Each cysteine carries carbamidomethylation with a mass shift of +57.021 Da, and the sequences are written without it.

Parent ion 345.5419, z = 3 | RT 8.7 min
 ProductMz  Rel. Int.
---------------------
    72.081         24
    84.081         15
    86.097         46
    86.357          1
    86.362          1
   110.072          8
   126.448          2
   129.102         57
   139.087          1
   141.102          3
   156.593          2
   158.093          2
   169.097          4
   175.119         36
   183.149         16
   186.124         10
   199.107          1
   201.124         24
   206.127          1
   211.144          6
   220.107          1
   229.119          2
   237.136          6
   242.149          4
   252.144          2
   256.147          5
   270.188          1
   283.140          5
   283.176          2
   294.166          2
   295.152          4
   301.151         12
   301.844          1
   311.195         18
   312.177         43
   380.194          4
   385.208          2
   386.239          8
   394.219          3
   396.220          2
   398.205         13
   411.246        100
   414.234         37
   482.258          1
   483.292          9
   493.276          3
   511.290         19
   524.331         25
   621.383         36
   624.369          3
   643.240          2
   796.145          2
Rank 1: GKDIPIVHR - 99%
Molecular formula: C46H79N15O12 | Calculated monoisotopic mass: 1033.6033 Da | Mass error: +0.6 ppm | Intensity explained: 84% | Taxon: Sordaria macrospora | Measured neutral mass: 1033.604 Da
Explained peaks:
m/z 411.246: y3+
m/z 86.097: immonium L/I
m/z 312.177: y2+
m/z 414.234: b4+
m/z 621.383: y5+
m/z 175.119: y1+
m/z 524.331: y4+
m/z 201.124: internal DI-CO
m/z 72.081: immonium V
m/z 511.290: b5+
m/z 311.195: y5++
m/z 183.149: internal IP-CO
m/z 84.081: immonium K-NH3
m/z 301.151: b3+
m/z 186.124: b2+
m/z 483.292: a5+
m/z 110.072: immonium H
m/z 386.239: a4+
m/z 237.136: internal VH
m/z 211.144: internal IP
m/z 283.140: b3-H2O+
m/z 256.147: b5++
m/z 295.152: y2-NH3+
m/z 169.097: b2-NH3+
m/z 394.219: y3-NH3+
m/z 493.276: b5-H2O+
m/z 624.369: b6+
m/z 294.166: y2-H2O+
m/z 158.093: y1-NH3+
m/z 396.220: b4-H2O+
m/z 156.593: y2++
m/z 229.119: internal DI
m/z 199.107: b4-NH3++
m/z 206.127: y3++

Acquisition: Sample species: Sordaria macrospora. Digestion of the proteins employed trypsin.